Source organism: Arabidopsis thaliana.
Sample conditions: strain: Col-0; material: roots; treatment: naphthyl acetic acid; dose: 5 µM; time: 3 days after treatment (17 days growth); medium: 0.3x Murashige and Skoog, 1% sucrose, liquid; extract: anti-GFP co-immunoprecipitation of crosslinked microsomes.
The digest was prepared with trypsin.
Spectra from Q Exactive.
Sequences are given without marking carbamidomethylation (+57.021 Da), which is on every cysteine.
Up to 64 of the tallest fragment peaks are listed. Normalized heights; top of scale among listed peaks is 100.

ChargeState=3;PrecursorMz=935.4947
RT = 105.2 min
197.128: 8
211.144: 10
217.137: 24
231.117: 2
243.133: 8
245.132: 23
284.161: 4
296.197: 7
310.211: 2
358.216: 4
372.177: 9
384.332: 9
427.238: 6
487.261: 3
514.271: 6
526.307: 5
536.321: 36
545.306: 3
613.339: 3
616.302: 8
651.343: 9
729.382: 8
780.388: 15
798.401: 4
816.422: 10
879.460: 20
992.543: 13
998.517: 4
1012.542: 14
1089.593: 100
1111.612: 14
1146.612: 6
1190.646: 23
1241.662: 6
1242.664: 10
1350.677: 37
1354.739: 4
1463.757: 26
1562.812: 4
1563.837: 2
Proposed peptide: MLLEEISPVVMVLCTPLVEDTFLR 99%
PTMs: only the fixed ones
Formula: C126H210N28O37S3
Calculated monoisotopic mass: 2803.4574 Da
Share of listed intensity explained: 92%
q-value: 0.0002
Measured neutral mass: 2803.462 Da
Fragment annotation:
y9+: 1089.59
y11+: 1350.68
y4+: 536.32
y12+: 1463.76
a2+: 217.14
y10+: 1190.65
b2+: 245.13
y7+: 879.46
y6+: 780.39
b10+: 1111.61
b9+: 1012.54
y8+: 992.54
b11+: 1242.66
b7+: 816.42
int. PL: 211.14
y5+: 651.34
int. LEE: 372.18
int. PV: 197.13
b6+: 729.38
int. LE: 243.13
b5+: 616.30
int. PVV: 296.20
int. PVVM: 427.24
int. PVVMV: 526.31
b3+: 358.22
int. SPV: 284.16
b7-H2O+: 798.40
y13+: 1562.81
y9++: 545.31
b4+: 487.26
int. VM: 231.12
int. PLV: 310.21